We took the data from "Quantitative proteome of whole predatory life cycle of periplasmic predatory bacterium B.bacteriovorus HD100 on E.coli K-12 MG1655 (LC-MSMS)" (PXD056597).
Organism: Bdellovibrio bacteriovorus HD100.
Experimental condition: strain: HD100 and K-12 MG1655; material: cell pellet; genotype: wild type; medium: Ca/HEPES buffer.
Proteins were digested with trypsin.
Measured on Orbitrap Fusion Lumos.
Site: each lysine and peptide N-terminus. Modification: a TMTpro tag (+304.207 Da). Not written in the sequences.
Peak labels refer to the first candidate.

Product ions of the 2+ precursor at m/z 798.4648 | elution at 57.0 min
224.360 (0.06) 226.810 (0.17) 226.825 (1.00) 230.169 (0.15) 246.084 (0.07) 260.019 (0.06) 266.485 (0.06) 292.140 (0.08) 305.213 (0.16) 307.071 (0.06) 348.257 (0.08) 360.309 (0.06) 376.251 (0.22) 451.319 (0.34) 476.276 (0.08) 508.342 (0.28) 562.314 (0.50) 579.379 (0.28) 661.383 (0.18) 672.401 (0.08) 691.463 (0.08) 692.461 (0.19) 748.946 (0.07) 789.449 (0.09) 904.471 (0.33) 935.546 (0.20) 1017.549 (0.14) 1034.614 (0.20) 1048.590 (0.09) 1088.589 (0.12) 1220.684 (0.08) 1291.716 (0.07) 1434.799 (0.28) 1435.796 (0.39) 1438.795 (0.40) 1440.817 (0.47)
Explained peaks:
m/z 305.213: whole tag
m/z 348.257: a(1)
m/z 376.251: b(1)
m/z 451.319: y(1)
m/z 508.342: y(2)
m/z 562.314: b(3)
m/z 579.379: y(3)
m/z 661.383: b(4)
m/z 692.461: y(4)
m/z 789.449: b(6)
m/z 904.471: b(7)
m/z 935.546: y(7)
m/z 1017.549: b(8)
m/z 1034.614: y(8)
m/z 1088.589: b(9)
m/z 1220.684: y(10)
Sequence: AADVGADIAGK [99%]
Elemental formula: C57[13C]14H120N14[15N]4O22
Explained intensity: 47%
Bond coverage: 8 of 10
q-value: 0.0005
Protein match: Putative K(+)-stimulated pyrophosphate-energized sodium pump (ppa, Q6MMC1)
Protein positions: 184-194
Species: Bdellovibrio bacteriovorus
Measured neutral mass: 1594.915 Da
Stretches of unproven order: A2-D3, G5-A6